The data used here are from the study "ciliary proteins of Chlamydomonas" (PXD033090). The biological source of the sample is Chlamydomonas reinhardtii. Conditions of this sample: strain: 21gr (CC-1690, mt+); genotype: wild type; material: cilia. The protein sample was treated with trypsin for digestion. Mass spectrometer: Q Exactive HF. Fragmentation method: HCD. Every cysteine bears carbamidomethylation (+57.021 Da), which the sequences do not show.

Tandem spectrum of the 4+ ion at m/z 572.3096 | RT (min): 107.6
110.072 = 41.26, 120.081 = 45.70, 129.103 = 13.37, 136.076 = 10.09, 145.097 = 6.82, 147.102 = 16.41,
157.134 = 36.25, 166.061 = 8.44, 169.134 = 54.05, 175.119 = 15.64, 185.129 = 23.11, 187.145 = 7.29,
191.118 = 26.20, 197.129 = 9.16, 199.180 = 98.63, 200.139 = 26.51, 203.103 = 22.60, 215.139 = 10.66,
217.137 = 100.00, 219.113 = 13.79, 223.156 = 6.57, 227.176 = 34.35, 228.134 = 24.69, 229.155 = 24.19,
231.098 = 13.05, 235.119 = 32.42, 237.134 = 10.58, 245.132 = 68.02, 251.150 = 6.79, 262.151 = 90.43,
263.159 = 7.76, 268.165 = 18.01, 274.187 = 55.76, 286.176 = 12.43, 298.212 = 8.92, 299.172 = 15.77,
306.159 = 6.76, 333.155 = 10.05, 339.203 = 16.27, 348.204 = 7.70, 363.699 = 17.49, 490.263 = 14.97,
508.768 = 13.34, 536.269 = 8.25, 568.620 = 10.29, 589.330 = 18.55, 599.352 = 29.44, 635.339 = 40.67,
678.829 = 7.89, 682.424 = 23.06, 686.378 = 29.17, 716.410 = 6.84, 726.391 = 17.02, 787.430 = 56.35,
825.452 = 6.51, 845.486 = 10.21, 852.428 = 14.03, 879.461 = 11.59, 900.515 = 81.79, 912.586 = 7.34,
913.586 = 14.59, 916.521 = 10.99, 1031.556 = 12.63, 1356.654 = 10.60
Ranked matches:
1. LIAITAPHISQSNDVHVLDSR (prob. 0.99)
PTMs: none
Formula: C99H164N30O32
Calculated monoisotopic mass: 2285.2128 Da
Mass error: -1.5 ppm
Matched intensity: 30%
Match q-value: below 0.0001
Protein: Uncharacterized protein (CHLRE_08g367250v5, A0A2K3DGY1)
Observed mass: 2285.209 Da
Fragment assignments:
* 199.180 = a_2
* 262.151 = y_2
* 110.072 = imm H
* 227.176 = b_2
* 589.330 = y_5
* 268.165 = internal AIT-H2O
* 363.699 = y_6++
* 726.391 = y_6
* 175.119 = y_1
* 490.263 = y_4
* 852.428 = y_15++
* 286.176 = internal AIT
* 1356.654 = y_12
* 568.620 = y_15+++
* 298.212 = b_3
* 536.269 = y_14+++
* 678.829 = y_12++
* 348.204 = internal PHI
* 825.452 = y_7
Probably mixed in: IMLTSPLDVR/2 at m/z 572.82, with b_2 245.132, y_2 274.187, y_5 599.352, y_6 686.378, y_7 787.430, y_8 900.515, y_9 1031.556